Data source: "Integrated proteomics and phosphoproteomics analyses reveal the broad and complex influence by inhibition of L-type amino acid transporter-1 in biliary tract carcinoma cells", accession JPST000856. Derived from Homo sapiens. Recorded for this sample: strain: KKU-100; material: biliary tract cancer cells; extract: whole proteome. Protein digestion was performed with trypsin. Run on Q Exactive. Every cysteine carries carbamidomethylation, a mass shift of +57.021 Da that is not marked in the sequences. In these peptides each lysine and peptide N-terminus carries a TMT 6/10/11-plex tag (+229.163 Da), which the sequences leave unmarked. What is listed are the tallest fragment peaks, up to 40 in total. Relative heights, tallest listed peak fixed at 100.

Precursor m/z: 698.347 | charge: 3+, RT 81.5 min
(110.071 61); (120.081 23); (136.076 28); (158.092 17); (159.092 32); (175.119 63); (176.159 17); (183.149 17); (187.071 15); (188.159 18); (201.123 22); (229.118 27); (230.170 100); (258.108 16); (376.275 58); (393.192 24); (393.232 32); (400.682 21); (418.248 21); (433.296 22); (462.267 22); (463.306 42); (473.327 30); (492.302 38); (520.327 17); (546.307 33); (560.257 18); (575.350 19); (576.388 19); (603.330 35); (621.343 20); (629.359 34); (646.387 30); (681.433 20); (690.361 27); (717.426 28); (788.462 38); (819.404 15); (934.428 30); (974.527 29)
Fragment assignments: 158.092 -> y1-NH3, 175.119 -> y1, 230.170 -> tag ion, 258.108 -> int. AGE, 418.248 -> b2, 462.267 -> y4, 546.307 -> b3, 575.350 -> y5, 603.330 -> b4, 629.359 -> y6-NH3, 646.387 -> y6, 690.361 -> b5, 717.426 -> y7, 788.462 -> y8, 819.404 -> b6, 934.428 -> b7, 974.527 -> y10
Match: STQGSEDNAGEAAALSSLR - 99%
PTMs: only the fixed ones | Formula: C81[13C]4H142N25[15N]O35 | Theoretical neutral mass: 2092.0235 Da | Matched intensity: 47% | Taxon: Homo sapiens | Residues whose order the peaks leave open: S1-T2, N8-A9, G10-E11, S16-L18